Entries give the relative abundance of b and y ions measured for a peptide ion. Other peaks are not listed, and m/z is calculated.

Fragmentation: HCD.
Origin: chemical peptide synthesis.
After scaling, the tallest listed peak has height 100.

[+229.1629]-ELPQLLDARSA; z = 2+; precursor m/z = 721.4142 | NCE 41
1) 177.087[3] = y2
2) 333.188[18] = y3
3) 359.213[74] = b1
4) 404.225[100] = y4
5) 472.297[47] = b2
6) 519.252[4] = y5
7) 569.350[4] = b3
8) 632.336[5] = y6
9) 697.408[33] = b4
10) 745.420[5] = y7
11) 810.492[21] = b5
12) 873.479[3] = y8
13) 923.576[7] = b6
14) 970.532[46] = y9
15) 1038.603[21] = b7
16) 1083.616[22] = y10

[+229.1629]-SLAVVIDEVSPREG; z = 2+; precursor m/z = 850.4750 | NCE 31
1) 317.202[29] = b1
2) 430.286[36] = b2
3) 458.236[23] = y4
4) 501.323[55] = b3
5) 545.268[14] = y5
6) 600.392[54] = b4
7) 644.336[35] = y6
8) 699.460[42] = b5
9) 748.438[16] = b12^2
10) 773.379[100] = y7
11) 812.544[21] = b6
12) 812.959[20] = b13^2
13) 888.406[20] = y8
14) 927.571[60] = b7
15) 1001.490[25] = y9
16) 1056.614[24] = b8
17) 1100.558[36] = y10
18) 1155.682[13] = b9
19) 1199.627[21] = y11
20) 1242.714[13] = b10
21) 1270.664[24] = y12
22) 1383.748[14] = y13

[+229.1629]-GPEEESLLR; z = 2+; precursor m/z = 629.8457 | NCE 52
1) 175.119[100] = y1
2) 287.192[37] = b1
3) 288.203[12] = y2
4) 384.244[6] = b2
5) 401.287[5] = y3
6) 488.319[15] = y4
7) 513.287[39] = b3
8) 617.362[7] = y5
9) 642.330[38] = b4
10) 746.404[3] = y6
11) 771.372[24] = b5
12) 858.404[8] = b6
13) 875.447[1] = y7
14) 972.500[2] = y8
15) 1084.572[1] = b8

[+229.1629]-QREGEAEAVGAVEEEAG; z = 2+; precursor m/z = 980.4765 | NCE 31
1) 147.076[5] = y2
2) 276.119[4] = y3
3) 358.229[2] = b1
4) 405.162[3] = y4
5) 514.330[3] = b2
6) 534.204[4] = y5
7) 550.780[11] = b8^2
8) 600.315[18] = b9^2
9) 628.825[22] = b10^2
10) 633.273[2] = y6
11) 643.372[3] = b3
12) 664.344[52] = b11^2
13) 700.394[5] = b4
14) 713.878[38] = b12^2
15) 761.331[3] = y8
16) 778.399[58] = b13^2
17) 829.437[17] = b5
18) 842.921[68] = b14^2
19) 860.400[2] = y9
20) 900.474[6] = b6
21) 907.442[100] = b15^2
22) 931.437[2] = y10
23) 942.960[47] = b16^2
24) 1029.516[14] = b7
25) 1100.553[12] = b8
26) 1199.622[23] = b9
27) 1256.643[7] = b10
28) 1327.680[13] = b11
29) 1426.749[10] = b12
30) 1555.791[6] = b13
31) 1684.834[2] = b14

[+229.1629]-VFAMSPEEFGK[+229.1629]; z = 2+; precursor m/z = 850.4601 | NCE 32
1) 329.239[100] = b1
2) 376.276[21] = y1
3) 433.297[39] = y2
4) 468.255[5] = y6^2
5) 476.307[58] = b2
6) 547.344[73] = b3
7) 580.366[40] = y3
8) 678.385[63] = b4
9) 709.408[23] = y4
10) 765.417[68] = b5
11) 838.451[6] = y5
12) 935.504[91] = y6
13) 991.512[10] = b7
14) 1022.536[51] = y7
15) 1120.555[15] = b8
16) 1153.576[29] = y8
17) 1224.613[23] = y9
18) 1267.623[7] = b9
19) 1324.645[4] = b10
20) 1371.682[41] = y10

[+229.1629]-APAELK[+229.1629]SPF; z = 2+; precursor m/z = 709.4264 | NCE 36
1) 263.139[13] = y2
2) 301.207[100] = b1
3) 350.171[4] = y3
4) 398.260[4] = b2
5) 469.297[8] = b3
6) 534.845[38] = b6^2
7) 559.326[8] = y8^2
8) 578.361[43] = b7^2
9) 598.340[30] = b4
10) 626.887[3] = b8^2
11) 707.429[25] = y4
12) 711.424[17] = b5
13) 820.513[18] = y5
14) 949.556[10] = y6
15) 1020.593[9] = y7
16) 1068.682[3] = b6
17) 1117.646[76] = y8
18) 1155.714[1] = b7

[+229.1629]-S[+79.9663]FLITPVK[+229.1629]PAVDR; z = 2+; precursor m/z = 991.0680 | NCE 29
1) 175.119[100] = y1
2) 290.146[9] = y2
3) 397.169[34] = b1
4) 555.845[10] = y8^2
5) 557.304[56] = y5
6) 606.369[13] = y9^2
7) 657.321[28] = b3
8) 662.911[8] = y10^2
9) 719.453[12] = y11^2
10) 770.405[49] = b4
11) 792.987[29] = y12^2
12) 871.453[11] = b5
13) 904.012[14] = b12^2
14) 914.562[16] = y6
15) 1110.683[88] = y8
16) 1211.731[80] = y9
17) 1324.815[34] = y10
18) 1424.832[8] = b8
19) 1437.899[21] = y11
20) 1584.968[21] = y12

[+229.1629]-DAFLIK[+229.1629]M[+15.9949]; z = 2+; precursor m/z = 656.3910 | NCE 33
1) 345.197[54] = b1
2) 416.234[35] = b2
3) 523.311[18] = y2
4) 563.303[51] = b3
5) 573.868[100] = b6^2
6) 636.395[15] = y3
7) 676.387[54] = b4
8) 749.479[12] = y4
9) 789.471[37] = b5
10) 896.548[6] = y5
11) 967.585[9] = y6

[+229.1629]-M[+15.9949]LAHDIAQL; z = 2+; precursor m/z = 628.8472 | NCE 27
1) 260.160[17] = y2
2) 331.198[10] = y3
3) 349.696[4] = b4^2
4) 377.206[1] = b1
5) 407.210[75] = b5^2
6) 444.282[2] = y4
7) 463.752[61] = b6^2
8) 490.290[2] = b2
9) 499.271[79] = b7^2
10) 559.309[1] = y5
11) 561.327[7] = b3
12) 563.300[100] = b8^2
13) 696.367[2] = y6
14) 698.386[7] = b4
15) 813.413[9] = b5
16) 926.497[12] = b6
17) 997.534[15] = b7

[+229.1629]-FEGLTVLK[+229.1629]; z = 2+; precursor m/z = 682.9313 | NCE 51
1) 376.276[51] = y1
2) 377.239[68] = b1
3) 489.360[29] = y2
4) 506.281[77] = b2
5) 563.303[100] = b3
6) 588.428[8] = y3
7) 676.387[58] = b4
8) 689.476[4] = y4
9) 777.434[29] = b5
10) 876.503[4] = b6

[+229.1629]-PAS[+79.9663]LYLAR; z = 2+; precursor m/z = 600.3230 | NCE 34
1) 175.119[100] = y1
2) 246.156[25] = y2
3) 359.240[23] = y3
4) 398.260[21] = b2
5) 522.303[17] = y4
6) 635.388[36] = y5
7) 678.343[2] = b4
8) 841.406[14] = b5
9) 954.490[6] = b6
10) 1025.527[5] = b7

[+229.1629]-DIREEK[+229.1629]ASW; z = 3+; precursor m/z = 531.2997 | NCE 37
1) 205.097[6] = y1
2) 292.129[6] = y2
3) 307.695[3] = b3^2
4) 345.197[53] = b1
5) 372.216[2] = b4^2
6) 436.737[4] = b5^2
7) 458.281[6] = b2
8) 567.809[2] = y7^2
9) 624.351[100] = y8^2
10) 720.424[7] = y4
11) 849.467[3] = y5
12) 872.468[4] = b5
13) 978.509[5] = y6